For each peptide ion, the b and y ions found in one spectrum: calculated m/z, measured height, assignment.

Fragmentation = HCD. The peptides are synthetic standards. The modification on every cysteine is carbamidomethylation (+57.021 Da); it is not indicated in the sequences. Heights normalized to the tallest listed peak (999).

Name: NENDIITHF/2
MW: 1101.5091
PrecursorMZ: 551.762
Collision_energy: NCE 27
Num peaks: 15
166.086 90 y1
244.093 539 b2
303.145 260 y2
358.136 50 b3
404.193 400 y3
469.222 30 b8++
473.163 170 b4
494.740 30 y8++
517.277 569 y4
586.247 60 b5
630.361 240 y5
699.331 20 b6
745.388 300 y6
859.431 999 y7
988.473 70 y8

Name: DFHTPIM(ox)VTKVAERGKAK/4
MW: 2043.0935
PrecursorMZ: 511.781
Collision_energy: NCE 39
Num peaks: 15
147.113 999 y1
218.150 150 y2
299.635 70 b5++
400.162 430 b3
429.761 200 y8++
493.809 270 y9++
501.209 519 b4
544.333 490 y10++
593.867 220 y11++
667.385 280 y12++
711.346 240 b6
759.447 460 y7
858.516 490 y8
986.611 110 y9
1087.658 100 y10

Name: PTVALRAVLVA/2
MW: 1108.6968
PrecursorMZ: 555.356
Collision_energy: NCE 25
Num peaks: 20
189.123 250 y2
199.108 160 b2
298.176 50 b3
302.207 70 y3
355.221 20 b7++
369.213 50 b4
404.756 320 b8++
461.298 999 b9++
482.297 20 b5
510.832 609 b10++
628.414 40 y6
638.398 30 b6
709.436 30 b7
741.498 70 y7
808.504 210 b8
812.535 150 y8
911.604 210 y9
921.588 539 b9
1012.651 90 y10
1020.656 30 b10

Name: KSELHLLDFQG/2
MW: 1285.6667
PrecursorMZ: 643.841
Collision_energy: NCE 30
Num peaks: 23
204.098 470 y2
216.134 40 b2
298.164 50 b5++
345.177 40 b3
351.166 180 y3
354.706 80 b6++
411.248 100 b7++
458.261 130 b4
466.193 70 y4
468.761 999 b8++
542.295 529 b9++
579.277 70 y5
595.320 450 b5
606.325 679 b10++
692.361 70 y6
708.404 450 b6
821.488 430 b7
829.420 100 y7
936.515 549 b8
942.504 20 y8
1071.547 20 y9
1083.583 500 b9
1158.579 60 y10

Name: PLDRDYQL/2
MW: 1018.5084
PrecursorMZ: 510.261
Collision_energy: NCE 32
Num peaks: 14
132.102 280 y1
211.144 190 b2
260.160 70 y2
299.153 400 b5++
326.171 50 b3
380.685 210 b6++
444.714 420 b7++
482.272 50 b4
597.299 519 b5
694.352 120 y5
760.362 859 b6
809.379 959 y6
888.421 579 b7
922.463 999 y7

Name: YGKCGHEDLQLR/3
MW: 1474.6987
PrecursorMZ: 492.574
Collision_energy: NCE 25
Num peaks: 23
175.119 60 y1
221.092 90 b2
288.203 50 y2
349.187 20 b3
352.153 280 b6++
387.211 10 y6++
416.262 80 y3
416.674 220 b7++
455.741 70 y7++
474.187 210 b8++
484.251 90 y8++
509.218 20 b4
529.346 160 y4
530.729 50 b9++
564.267 400 y9++
594.759 50 b10++
628.314 270 y10++
644.373 220 y5
651.301 20 b11++
656.825 999 y11++
703.298 40 b6
773.415 190 y6
967.496 10 y8

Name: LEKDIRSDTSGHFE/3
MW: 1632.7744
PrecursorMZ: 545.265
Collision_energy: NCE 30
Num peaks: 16
148.060 145 y1
243.134 254 b2
295.129 363 y2
432.188 36 y3
479.254 73 b8++
486.256 272 b4
518.228 36 y9++
574.770 708 y10++
576.241 36 y5
601.804 127 b11++
632.284 309 y11++
670.334 418 b12++
677.289 73 y6
696.331 999 y12++
760.852 472 y13++
1202.601 73 b11

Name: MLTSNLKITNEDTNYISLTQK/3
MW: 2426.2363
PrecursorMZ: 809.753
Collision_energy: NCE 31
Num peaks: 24
147.113 257 y1
245.132 685 b2
275.171 228 y2
346.180 228 b3
376.219 485 y3
489.303 228 y4
576.335 999 y5
660.339 143 b6
689.419 628 y6
731.366 57 b13++
788.433 86 b7
852.483 314 y7
869.919 57 b15++
884.460 114 y15++
901.518 86 b8
966.525 257 y8
1002.565 86 b9
1067.573 200 y9
1092.063 114 y19++
1182.600 171 y10
1245.651 86 b11
1311.643 86 y11
1425.686 86 y12
1639.817 114 y14

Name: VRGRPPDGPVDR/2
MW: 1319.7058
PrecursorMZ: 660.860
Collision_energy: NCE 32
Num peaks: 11
175.119 999 y1
256.177 60 b2
389.720 50 b7++
469.299 100 b4
533.275 50 y10++
543.289 689 y5
573.804 350 b11++
778.432 589 b7
852.421 70 y8
1065.544 40 y10
1146.601 340 b11

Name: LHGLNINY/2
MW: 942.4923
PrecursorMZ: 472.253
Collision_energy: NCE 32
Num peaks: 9
182.081 380 y1
251.150 350 b2
268.153 40 b5++
296.124 90 y2
308.172 220 b3
421.256 160 b4
535.299 999 b5
648.383 320 b6
762.426 100 b7

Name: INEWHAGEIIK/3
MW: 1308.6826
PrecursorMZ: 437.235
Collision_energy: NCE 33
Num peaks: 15
147.113 989 y1
228.134 140 b2
260.197 470 y2
373.281 160 y3
384.224 639 y7++
477.264 410 y8++
502.324 20 y4
541.785 100 y9++
559.345 509 y5
598.807 460 y10++
630.382 999 y6
767.441 969 y7
937.416 529 b8
953.520 300 y8
1050.500 120 b9